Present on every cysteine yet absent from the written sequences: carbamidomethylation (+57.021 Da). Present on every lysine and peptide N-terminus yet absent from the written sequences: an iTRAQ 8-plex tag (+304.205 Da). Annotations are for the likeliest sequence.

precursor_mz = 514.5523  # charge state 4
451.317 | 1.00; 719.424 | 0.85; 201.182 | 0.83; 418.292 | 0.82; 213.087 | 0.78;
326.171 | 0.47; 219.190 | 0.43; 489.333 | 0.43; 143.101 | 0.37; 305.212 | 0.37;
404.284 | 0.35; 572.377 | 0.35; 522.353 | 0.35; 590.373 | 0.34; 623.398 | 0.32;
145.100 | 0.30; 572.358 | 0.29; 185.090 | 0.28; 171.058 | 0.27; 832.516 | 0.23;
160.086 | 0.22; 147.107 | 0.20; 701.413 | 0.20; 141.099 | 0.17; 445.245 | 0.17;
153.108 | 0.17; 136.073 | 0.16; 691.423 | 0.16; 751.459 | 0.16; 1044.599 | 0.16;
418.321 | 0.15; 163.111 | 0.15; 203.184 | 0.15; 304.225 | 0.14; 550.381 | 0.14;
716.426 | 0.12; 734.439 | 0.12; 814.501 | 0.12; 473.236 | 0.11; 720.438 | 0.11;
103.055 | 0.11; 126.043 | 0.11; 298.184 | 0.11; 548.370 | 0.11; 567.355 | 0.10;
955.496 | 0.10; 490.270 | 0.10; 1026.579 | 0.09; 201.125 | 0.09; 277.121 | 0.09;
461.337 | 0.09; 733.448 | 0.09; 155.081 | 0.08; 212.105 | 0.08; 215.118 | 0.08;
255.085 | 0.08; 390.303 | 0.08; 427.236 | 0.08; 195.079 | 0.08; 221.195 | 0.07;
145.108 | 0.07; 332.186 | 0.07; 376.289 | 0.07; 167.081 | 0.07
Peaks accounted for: y1 +K 451.317, y2 +A 522.353, y3 +T 623.398, y4 +Q 751.459, b1 +L 418.292, b2 +A 489.333, b3 +T 590.373, b4 +E 719.424, b5 +L 832.516, b7 +PD 1044.599, y4-H2O 733.448, y4-NH3 734.439, b3-H2O 572.377, b4-H2O 701.413, b5-H2O 814.501, b7-H2O 1026.579, a1 390.303, a2 461.337, a4 691.423, int LPD 326.171, int PDLF 473.236, tag ion 305.212
Candidate peptides:
- LATELPDLFQTAK: 99%
Elemental formula: C80[13C]14H155N21[15N]2O27
Mass error: -3.5 ppm
Explained intensity: 47%
Organism: Mus musculus
Measured neutral mass: 2054.180 Da

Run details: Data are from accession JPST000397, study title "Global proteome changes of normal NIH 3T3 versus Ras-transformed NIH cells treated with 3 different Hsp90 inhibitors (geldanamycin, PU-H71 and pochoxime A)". The sample analysed here came from Mus musculus. Cell pellets after 24 h inhibitor or DMSO treatment; tryptic digestion, iTRAQ 8-plex labelling, peptide fractionation, LC-MS/MS on TripleTOF 5600, quantification with ProteinPilot. Experimental condition: material: cultured fibroblast cells; time: 24 h treatment; medium: DMEM with 10% fetal bovine serum; mixed in run: normal NIH-3T3 and Ras-transformed NIH-3T3 cells treated with vehicle (DMSO), geldanamycin, PU-H71 or pochoxime A. Digestion of the proteins employed trypsin. The mass spectrometer used for acquisition was TripleTOF 5600.